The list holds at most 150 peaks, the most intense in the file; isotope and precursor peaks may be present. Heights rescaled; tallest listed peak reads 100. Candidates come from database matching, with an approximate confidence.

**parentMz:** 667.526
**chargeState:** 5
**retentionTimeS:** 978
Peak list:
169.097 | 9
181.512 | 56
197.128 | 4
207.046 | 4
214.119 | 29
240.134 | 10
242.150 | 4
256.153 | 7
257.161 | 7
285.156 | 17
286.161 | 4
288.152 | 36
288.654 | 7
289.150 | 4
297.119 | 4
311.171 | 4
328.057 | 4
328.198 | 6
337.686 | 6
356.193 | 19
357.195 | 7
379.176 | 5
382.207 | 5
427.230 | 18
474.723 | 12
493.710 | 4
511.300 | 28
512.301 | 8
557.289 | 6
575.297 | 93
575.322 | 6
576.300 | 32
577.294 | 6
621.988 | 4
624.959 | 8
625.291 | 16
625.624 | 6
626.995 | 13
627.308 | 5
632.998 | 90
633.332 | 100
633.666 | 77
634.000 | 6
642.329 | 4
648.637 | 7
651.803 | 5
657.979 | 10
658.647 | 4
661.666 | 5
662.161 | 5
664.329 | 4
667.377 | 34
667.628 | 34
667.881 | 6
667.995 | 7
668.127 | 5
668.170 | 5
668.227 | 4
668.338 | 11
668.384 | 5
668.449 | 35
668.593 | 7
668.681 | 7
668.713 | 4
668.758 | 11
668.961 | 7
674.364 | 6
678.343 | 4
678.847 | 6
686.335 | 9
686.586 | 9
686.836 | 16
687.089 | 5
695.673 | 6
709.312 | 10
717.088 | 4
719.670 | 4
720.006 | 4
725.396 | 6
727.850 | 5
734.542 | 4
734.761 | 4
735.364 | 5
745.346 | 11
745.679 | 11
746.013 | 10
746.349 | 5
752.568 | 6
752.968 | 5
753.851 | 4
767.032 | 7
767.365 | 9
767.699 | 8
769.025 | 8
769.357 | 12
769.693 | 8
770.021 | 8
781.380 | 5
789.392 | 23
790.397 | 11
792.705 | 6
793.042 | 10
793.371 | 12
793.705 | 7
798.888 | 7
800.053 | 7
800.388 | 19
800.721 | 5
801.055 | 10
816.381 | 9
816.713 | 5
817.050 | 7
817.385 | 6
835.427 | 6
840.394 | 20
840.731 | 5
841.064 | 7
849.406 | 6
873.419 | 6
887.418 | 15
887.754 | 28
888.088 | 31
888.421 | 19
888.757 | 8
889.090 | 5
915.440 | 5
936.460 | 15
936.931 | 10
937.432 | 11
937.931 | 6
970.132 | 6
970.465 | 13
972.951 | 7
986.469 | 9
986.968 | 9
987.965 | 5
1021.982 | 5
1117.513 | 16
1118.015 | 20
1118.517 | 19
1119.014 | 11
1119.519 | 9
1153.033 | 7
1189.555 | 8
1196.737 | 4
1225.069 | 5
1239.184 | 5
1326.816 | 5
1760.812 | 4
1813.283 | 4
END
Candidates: {"AAAAAAPTAAAHGAGHPVHPPGAC[Carbamidomethyl]ADVFDVPVGM[Oxidation]R": "90%"}
Molecular formula: C144H221N45O43S2
Theoretical neutral mass: 3332.5931 Da
Share of listed intensity explained: 33%
Source protein: adenylate kinase (CHLRE_06g249900v5, A8HYW3)
Species: Chlamydomonas reinhardtii
Precursor neutral mass: 3332.594 Da
Marked peaks: y3 = 379.176 | y5 = 575.297 | y5^2 = 288.152 | y6 = 674.364 | y6^2 = 337.686 | y7 = 789.392 | y8 = 936.460 | y18^2 = 970.465 | b3 = 214.119 | b4 = 285.156 | b5 = 356.193 | b6 = 427.230 | b26^3 = 767.032 | b27^3 = 800.053 | b29^3 = 887.418 | y5-CH4SO = 511.300 | y5-CH4SO^2 = 256.153 | y7-CH4SO = 725.396 | a4 = 257.161 | a5 = 328.198 | int(AAP) = 240.134 | int(AAAP) = 311.171 | b4 iso1 = 286.161 | y5^2 iso1 = 288.654 | b5 iso1 = 357.195 | y5-CH4SO iso1 = 512.301 | y5 iso1 = 576.300 | b26^3 iso1 = 767.365 | b26^3 iso2 = 767.699 | y7 iso1 = 790.397 | b27^3 iso1 = 800.388 | b27^3 iso2 = 800.721 | b27^3 iso3 = 801.055 | b29^3 iso1 = 887.754 | b29^3 iso2 = 888.088 | b29^3 iso3 = 888.421

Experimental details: Species of origin: Chlamydomonas reinhardtii. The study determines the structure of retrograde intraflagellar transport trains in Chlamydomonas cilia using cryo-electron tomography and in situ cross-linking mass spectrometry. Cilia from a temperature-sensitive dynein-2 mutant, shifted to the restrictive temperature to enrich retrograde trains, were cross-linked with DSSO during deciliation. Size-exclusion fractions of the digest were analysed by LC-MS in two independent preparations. Deciliated cilia cross-linked in situ with 1 mM DSSO, acetone precipitated, reduced, alkylated, digested with trypsin/LysC, C18 desalted, fractionated by Superdex 30 size exclusion chromatography; Orbitrap Eclipse LC-MS with FAIMS at several compensation voltages. Sample conditions: strain: CC-4422 (dhc1b-3, mt+); genotype: dhc1b-3 temperature-sensitive dynein-2 heavy chain mutant; material: cilia; treatment: 34 °C for 10 hours, in situ DSSO cross-linking; medium: Tris-acetate-phosphate (TAP); extract: DSSO cross-linked peptides, size exclusion chromatography fraction; fraction: SEC A4. Digestion: trypsin. Note that the instrument was Orbitrap Eclipse.